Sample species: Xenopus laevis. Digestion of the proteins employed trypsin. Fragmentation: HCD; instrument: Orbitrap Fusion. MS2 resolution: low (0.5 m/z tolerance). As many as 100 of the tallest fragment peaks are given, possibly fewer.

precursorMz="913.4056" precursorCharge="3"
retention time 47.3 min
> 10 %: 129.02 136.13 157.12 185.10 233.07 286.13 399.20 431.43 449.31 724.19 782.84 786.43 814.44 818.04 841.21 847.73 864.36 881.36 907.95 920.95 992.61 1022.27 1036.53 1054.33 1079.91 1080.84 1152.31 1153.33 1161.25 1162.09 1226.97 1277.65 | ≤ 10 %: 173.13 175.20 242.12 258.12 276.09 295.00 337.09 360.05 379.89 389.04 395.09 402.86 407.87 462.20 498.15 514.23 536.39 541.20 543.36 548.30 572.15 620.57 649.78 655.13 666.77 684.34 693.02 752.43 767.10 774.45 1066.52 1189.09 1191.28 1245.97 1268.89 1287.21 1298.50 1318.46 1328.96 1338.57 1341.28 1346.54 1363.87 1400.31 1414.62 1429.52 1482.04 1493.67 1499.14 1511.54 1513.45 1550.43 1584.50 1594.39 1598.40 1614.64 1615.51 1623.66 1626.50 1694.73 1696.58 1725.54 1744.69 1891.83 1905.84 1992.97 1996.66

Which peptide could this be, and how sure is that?
LATMYSSGSPEGGSDSSESRSEFLEK, 99%

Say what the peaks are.
276.09 -> y2, 536.39 -> y4, 752.43 -> y6, 1298.50 -> y11, 649.78 -> y11^2+, 920.95 -> y17^2+, 1036.53 -> y20^2+, 1079.91 -> y21^2+, 1226.97 -> y23^2+, 1277.65 -> y24^2+, 185.10 -> b2, 286.13 -> b3, 129.02 -> y1-18, 399.20 -> b4-18, 157.12 -> a2, 258.12 -> a3 or y2-18, 136.13 -> Y immonium

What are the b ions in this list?
b2 and b3.